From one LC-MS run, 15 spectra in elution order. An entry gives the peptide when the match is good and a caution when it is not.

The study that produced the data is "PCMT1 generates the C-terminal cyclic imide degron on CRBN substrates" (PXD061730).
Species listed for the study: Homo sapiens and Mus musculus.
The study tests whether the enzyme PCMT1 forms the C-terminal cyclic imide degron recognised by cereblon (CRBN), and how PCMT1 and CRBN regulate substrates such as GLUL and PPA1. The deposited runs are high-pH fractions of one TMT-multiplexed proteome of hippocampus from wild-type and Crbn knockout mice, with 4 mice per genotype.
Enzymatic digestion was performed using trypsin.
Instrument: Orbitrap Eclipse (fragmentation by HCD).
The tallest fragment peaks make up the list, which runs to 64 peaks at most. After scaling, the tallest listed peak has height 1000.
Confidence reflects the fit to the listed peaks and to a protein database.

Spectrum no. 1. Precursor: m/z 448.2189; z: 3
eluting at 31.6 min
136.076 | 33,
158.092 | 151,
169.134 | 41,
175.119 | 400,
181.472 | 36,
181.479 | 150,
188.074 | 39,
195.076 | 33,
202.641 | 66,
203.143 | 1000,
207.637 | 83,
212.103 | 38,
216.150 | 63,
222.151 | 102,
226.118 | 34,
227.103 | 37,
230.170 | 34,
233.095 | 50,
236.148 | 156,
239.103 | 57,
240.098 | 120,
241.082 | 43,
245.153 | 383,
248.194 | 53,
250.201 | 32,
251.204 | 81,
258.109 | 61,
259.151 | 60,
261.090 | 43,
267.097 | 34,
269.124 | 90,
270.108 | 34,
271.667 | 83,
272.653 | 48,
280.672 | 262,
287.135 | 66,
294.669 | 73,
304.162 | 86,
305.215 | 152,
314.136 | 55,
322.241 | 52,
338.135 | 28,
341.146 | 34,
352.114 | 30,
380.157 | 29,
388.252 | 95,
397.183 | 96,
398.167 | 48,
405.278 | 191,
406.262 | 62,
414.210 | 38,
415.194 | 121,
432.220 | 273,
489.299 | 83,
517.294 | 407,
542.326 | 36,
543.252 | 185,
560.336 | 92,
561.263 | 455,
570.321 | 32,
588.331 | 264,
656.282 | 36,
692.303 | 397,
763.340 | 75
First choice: no peptide assigned

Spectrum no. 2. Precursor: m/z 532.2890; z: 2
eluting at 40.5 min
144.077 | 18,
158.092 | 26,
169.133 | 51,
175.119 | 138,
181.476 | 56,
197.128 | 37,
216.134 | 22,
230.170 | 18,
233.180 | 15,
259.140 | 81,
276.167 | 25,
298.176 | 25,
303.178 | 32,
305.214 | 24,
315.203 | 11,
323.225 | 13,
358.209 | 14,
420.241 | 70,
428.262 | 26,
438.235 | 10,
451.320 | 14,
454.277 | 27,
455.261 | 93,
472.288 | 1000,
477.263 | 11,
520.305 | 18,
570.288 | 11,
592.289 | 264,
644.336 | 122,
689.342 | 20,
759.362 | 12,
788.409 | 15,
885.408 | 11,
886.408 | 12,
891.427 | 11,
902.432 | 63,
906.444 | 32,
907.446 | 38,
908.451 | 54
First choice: unassigned

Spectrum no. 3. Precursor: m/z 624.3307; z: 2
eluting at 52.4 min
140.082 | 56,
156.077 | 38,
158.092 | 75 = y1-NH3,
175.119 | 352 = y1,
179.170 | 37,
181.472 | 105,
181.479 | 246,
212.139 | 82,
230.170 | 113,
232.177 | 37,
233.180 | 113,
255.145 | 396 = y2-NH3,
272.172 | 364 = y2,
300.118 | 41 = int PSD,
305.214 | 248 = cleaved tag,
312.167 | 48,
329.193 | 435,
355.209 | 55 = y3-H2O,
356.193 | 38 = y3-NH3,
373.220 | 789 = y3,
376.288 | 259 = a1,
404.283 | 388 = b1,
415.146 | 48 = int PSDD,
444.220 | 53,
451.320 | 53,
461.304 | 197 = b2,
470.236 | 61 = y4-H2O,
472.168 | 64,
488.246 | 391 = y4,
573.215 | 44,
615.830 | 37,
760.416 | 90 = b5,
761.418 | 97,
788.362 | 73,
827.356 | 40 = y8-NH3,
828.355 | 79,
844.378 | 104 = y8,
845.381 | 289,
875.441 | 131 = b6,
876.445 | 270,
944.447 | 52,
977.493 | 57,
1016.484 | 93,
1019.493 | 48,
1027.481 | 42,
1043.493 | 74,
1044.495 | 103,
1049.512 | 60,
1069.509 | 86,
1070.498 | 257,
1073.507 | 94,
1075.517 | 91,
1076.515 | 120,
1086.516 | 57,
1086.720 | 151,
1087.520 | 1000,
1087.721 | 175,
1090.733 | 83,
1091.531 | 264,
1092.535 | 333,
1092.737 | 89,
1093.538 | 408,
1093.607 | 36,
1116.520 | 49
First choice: [TMTpro]-VGPSDDTPR - 99%
Modified residues: a TMTpro tag on the N-terminus; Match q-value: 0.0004; Stretches of unproven order: P3-D5

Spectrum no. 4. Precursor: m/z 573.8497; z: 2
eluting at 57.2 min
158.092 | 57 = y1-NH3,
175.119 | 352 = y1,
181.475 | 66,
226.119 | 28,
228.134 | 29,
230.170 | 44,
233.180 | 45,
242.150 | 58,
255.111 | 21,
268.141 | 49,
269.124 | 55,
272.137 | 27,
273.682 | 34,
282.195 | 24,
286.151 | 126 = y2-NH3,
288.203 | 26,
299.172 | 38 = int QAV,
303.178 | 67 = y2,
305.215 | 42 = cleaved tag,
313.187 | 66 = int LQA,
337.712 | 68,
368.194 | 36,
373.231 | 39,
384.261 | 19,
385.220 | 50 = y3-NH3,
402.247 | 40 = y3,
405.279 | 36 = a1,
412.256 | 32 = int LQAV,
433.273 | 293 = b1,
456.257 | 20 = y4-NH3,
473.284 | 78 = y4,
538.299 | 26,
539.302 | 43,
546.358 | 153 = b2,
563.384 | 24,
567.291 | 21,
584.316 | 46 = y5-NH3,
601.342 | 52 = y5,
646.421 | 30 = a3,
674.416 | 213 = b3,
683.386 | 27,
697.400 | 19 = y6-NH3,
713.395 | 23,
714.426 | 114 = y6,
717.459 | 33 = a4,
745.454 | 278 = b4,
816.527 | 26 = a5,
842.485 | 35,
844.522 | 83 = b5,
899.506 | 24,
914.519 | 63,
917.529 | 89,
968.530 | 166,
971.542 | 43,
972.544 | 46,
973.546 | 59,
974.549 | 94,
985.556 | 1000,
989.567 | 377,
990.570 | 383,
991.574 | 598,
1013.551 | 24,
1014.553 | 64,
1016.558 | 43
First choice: [TMTpro]-QLQAVQR - 99%
Modified residues: a TMTpro tag on the N-terminus; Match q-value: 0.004; Stretches of unproven order: none

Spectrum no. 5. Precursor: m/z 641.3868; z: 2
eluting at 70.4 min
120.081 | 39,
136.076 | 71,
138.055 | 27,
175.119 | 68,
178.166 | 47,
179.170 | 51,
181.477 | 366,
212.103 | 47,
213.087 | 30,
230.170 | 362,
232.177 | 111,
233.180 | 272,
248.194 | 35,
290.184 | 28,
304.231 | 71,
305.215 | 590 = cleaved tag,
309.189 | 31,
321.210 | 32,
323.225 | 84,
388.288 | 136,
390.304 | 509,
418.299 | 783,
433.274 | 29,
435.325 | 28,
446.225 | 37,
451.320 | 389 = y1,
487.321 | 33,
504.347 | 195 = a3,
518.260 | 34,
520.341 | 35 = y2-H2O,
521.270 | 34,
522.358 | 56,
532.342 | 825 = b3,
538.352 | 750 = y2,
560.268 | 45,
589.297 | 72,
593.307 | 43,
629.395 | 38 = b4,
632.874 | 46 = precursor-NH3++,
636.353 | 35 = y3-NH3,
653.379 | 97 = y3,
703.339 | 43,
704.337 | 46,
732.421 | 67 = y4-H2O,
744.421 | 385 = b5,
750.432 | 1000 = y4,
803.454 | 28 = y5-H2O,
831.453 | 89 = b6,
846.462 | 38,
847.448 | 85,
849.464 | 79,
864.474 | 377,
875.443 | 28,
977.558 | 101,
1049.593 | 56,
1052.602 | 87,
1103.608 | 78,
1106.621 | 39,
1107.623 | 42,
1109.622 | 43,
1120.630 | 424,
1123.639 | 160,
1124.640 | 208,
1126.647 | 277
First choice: [TMTpro]-GVAPDSK[TMTpro] - 40%

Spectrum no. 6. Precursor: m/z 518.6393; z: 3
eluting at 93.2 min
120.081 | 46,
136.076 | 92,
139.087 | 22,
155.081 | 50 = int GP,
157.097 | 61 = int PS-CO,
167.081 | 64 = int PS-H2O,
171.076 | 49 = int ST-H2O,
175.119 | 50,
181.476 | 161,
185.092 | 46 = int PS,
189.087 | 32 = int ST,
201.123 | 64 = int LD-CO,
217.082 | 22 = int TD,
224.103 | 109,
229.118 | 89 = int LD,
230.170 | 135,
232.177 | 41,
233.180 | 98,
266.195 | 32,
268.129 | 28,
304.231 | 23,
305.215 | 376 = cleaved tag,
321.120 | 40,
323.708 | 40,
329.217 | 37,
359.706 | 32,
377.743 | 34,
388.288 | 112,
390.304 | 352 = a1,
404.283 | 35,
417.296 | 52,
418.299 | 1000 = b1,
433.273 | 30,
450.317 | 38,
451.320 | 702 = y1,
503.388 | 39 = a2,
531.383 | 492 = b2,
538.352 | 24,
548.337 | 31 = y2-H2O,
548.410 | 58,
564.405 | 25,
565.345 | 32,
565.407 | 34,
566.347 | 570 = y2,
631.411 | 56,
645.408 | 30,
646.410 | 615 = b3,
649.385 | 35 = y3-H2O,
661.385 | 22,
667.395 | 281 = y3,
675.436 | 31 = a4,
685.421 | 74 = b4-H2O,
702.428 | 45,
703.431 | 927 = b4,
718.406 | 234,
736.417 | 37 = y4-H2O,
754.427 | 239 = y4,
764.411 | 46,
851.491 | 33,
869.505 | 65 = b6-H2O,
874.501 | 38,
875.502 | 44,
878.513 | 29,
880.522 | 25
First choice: [TMTpro]-LLDGPSTDK[TMTpro] - 99%
Modified residues: a TMTpro tag on the N-terminus and a TMTpro tag on K9; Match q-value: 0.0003; Protein match: Transcription elongation factor A protein 1 (Tcea1, P10711); Stretches of unproven order: none

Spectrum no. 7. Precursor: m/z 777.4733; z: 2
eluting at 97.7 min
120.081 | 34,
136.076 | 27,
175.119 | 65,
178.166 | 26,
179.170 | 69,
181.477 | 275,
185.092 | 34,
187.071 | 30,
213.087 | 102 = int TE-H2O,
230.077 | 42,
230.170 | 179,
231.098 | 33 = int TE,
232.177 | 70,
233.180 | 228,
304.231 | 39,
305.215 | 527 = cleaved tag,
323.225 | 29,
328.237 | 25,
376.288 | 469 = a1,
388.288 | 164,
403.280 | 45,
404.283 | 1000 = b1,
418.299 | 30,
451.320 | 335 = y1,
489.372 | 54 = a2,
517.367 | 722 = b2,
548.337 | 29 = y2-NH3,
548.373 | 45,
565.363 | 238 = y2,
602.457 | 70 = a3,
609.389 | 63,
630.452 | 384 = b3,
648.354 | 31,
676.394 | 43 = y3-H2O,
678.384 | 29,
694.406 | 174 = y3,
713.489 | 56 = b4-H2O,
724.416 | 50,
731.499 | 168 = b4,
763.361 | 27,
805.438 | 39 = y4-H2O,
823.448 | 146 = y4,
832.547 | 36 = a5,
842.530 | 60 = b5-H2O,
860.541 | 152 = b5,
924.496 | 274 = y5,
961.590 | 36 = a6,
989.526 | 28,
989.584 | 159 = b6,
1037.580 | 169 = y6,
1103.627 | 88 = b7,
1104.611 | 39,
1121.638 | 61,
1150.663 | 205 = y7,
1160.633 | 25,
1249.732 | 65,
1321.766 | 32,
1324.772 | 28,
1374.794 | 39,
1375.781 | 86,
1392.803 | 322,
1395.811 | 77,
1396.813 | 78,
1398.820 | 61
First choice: [TMTpro]-VLLTEENK[TMTpro] - 99%
Modified residues: a TMTpro tag on the N-terminus and a TMTpro tag on K8; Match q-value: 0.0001; Stretches of unproven order: none

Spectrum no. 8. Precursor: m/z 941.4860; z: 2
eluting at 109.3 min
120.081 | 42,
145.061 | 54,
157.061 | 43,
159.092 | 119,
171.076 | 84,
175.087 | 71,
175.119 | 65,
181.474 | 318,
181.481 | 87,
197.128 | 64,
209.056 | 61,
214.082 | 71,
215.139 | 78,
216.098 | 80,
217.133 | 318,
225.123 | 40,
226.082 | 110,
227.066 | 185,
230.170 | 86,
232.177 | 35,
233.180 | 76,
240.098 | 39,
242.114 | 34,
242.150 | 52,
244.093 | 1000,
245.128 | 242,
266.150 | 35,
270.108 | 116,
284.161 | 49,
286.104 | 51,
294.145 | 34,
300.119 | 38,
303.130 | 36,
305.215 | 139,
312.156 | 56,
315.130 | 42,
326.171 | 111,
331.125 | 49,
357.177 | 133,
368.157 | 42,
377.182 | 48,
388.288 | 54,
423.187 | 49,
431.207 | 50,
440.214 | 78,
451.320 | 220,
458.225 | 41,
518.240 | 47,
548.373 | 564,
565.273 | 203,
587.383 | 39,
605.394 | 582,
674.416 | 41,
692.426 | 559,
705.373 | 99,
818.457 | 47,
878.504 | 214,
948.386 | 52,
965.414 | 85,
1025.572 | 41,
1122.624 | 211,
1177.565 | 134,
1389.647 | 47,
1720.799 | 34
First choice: unassigned

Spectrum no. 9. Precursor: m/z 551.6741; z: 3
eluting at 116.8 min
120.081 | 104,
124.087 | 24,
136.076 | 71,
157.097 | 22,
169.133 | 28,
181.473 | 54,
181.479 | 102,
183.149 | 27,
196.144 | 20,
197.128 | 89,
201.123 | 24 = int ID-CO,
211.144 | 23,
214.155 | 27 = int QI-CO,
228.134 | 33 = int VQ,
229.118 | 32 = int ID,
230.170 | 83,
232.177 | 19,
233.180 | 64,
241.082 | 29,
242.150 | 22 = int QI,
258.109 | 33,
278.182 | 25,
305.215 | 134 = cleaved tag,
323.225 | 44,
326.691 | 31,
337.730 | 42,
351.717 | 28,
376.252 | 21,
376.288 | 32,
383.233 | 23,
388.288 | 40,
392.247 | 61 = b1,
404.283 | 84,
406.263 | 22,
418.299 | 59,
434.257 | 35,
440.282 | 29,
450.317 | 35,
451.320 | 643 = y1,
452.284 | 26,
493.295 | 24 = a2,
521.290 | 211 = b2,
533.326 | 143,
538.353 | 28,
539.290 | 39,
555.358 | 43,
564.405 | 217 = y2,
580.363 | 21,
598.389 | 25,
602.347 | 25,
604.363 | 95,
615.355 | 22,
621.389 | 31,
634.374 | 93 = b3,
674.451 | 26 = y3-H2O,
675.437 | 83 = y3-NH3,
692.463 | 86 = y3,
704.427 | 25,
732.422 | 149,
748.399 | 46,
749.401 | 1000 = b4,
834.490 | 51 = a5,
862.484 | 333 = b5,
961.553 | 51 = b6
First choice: [TMTpro]-SEIDLVQIK[TMTpro] - 98%
Modified residues: a TMTpro tag on the N-terminus and a TMTpro tag on K9; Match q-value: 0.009; Stretches of unproven order: none

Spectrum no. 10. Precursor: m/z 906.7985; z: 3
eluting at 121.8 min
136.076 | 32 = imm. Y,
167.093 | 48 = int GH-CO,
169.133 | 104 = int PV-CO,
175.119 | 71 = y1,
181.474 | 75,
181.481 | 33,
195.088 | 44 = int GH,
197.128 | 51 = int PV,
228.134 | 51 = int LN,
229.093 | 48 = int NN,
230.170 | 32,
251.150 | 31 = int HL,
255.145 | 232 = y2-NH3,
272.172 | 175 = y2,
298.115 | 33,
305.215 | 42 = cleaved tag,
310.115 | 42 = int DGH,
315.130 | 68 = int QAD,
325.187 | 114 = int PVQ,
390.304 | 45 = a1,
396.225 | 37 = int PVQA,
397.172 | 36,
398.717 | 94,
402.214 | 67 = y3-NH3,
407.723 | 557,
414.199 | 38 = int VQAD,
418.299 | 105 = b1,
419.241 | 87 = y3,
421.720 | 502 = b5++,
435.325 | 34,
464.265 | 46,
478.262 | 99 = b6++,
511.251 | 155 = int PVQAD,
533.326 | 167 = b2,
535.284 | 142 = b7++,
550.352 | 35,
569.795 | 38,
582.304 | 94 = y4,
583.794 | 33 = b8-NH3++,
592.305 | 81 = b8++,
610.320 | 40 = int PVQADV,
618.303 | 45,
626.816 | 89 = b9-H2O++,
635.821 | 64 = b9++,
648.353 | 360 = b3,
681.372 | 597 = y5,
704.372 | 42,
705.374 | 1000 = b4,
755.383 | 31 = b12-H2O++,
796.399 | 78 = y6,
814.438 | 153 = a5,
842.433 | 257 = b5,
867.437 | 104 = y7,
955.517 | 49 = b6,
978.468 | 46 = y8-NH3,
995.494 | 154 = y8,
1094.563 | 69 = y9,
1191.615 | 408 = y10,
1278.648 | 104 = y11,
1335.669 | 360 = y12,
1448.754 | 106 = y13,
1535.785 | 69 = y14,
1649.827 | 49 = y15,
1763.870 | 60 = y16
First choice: [TMTpro]-LDDGHLNNSLGSPVQADVYFPR - 99%
Modified residues: a TMTpro tag on the N-terminus; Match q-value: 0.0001; Stretches of unproven order: none

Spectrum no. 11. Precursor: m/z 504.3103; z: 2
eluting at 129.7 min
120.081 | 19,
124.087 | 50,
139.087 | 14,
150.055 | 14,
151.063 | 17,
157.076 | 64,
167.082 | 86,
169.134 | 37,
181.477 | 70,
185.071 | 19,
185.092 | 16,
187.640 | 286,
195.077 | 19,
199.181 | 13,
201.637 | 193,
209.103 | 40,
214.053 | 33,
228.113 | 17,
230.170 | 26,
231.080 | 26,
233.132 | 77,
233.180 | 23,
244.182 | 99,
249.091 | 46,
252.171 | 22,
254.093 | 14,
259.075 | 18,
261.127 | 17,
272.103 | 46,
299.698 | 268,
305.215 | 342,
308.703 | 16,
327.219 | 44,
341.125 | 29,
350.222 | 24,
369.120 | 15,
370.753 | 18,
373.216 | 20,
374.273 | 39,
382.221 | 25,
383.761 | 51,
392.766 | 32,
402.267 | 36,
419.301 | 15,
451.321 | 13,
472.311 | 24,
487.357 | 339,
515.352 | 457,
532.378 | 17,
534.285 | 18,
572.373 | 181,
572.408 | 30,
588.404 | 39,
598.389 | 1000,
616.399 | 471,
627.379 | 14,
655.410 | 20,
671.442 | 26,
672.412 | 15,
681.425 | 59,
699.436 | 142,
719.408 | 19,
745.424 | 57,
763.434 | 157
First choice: no reliable match

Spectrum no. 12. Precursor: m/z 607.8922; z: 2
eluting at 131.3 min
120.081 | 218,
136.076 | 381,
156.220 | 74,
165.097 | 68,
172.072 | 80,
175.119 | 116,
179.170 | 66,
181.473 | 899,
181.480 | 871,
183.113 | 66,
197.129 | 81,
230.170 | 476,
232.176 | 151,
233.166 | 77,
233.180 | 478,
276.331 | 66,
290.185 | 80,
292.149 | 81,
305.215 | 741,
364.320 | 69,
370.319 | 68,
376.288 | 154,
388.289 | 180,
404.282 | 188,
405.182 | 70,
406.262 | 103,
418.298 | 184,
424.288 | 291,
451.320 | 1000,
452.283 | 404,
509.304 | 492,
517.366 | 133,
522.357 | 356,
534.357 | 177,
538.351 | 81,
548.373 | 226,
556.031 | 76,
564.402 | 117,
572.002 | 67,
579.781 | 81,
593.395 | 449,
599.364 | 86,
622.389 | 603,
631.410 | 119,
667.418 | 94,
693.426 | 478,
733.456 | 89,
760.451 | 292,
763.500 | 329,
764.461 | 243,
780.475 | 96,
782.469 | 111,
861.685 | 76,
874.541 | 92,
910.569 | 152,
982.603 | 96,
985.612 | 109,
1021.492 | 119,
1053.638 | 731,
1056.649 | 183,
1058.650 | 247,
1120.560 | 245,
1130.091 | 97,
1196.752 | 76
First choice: no confident match

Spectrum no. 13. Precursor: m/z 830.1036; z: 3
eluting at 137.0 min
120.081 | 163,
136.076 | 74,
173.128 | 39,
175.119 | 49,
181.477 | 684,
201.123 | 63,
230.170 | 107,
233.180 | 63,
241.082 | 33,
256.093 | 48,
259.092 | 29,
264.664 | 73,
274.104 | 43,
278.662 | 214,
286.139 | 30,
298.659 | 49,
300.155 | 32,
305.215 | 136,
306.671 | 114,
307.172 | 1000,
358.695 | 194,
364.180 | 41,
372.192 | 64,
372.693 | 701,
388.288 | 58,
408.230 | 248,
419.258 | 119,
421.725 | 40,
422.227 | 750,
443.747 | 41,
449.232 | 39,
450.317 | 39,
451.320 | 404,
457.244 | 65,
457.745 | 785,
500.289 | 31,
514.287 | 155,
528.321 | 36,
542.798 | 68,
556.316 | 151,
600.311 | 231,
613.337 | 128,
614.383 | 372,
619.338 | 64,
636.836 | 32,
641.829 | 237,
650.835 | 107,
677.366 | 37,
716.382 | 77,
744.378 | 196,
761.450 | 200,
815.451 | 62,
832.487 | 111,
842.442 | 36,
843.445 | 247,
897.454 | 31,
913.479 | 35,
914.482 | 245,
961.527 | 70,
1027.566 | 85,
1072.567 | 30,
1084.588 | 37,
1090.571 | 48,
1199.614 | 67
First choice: no confident match
Several fragments fit a peptide of similar m/z: [TMTpro]-NHGMVALGDTVEEAFYK[TMTpro], 3+, precursor 830.44. Ions: y1 at 451.320, b2 at 556.316, b3 at 613.337, y2 at 614.383, b4 at 744.378, y3 at 761.450, y4 at 832.487, b5 at 843.445, b6 at 914.482, y5 at 961.527, b7 at 1027.566, b8 at 1084.588, y6 at 1090.571, b9 at 1199.614

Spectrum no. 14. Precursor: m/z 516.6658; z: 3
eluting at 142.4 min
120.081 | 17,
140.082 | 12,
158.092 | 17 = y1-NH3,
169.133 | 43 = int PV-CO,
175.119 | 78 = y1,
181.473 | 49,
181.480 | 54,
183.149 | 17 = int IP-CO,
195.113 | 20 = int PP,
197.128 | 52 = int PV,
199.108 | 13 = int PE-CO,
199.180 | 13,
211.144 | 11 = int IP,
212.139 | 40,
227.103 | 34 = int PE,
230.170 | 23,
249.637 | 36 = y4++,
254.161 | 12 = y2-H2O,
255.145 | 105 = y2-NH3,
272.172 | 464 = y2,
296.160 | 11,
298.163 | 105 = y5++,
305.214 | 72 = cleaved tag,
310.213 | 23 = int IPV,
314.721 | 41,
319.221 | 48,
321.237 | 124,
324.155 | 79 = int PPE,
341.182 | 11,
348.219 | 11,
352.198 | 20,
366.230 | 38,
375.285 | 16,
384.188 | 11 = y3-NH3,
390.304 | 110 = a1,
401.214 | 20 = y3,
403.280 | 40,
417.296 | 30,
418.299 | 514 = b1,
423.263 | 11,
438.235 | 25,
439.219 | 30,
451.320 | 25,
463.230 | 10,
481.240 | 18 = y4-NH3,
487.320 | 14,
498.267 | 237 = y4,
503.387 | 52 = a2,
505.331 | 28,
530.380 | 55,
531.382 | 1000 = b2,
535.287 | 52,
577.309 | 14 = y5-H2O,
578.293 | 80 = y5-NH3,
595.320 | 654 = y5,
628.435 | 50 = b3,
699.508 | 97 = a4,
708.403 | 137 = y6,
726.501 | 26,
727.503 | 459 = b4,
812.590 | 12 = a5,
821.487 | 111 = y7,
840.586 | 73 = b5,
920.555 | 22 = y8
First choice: [TMTpro]-LIPVILPPEPR - 99%
Modified residues: a TMTpro tag on the N-terminus; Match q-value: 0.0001; Protein match: Capping protein inhibiting regulator of actin like (Cracdl, E9Q3M9); Stretches of unproven order: none

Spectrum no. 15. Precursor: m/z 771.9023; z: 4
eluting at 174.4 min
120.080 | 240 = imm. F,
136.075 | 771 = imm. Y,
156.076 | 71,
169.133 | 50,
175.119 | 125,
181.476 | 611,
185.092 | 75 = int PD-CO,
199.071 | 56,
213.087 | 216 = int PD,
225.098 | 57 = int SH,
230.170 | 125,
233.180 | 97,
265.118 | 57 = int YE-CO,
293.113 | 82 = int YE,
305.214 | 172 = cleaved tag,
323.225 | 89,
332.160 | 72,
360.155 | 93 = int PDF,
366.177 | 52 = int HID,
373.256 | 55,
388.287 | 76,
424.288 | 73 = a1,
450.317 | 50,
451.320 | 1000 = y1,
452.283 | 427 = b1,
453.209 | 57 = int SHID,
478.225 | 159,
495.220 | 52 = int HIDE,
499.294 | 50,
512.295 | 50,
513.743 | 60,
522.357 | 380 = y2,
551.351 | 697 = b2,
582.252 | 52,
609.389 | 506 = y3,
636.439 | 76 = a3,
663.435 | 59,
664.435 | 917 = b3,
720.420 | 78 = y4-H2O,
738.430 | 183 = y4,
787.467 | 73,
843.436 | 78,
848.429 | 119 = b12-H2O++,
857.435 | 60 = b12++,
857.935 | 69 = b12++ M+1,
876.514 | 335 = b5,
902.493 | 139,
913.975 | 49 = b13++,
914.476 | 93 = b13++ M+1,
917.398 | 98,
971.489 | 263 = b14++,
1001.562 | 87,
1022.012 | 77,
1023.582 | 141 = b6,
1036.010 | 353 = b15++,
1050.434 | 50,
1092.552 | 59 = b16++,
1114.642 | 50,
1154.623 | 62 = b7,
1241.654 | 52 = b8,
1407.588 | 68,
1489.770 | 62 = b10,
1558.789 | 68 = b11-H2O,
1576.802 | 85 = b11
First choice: [TMTpro]-FVIPDFMSFTSHIDELYESAK[TMTpro] - 99%
Modified residues: a TMTpro tag on the N-terminus and a TMTpro tag on K21; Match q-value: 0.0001; Stretches of unproven order: P4-D5, F9-T10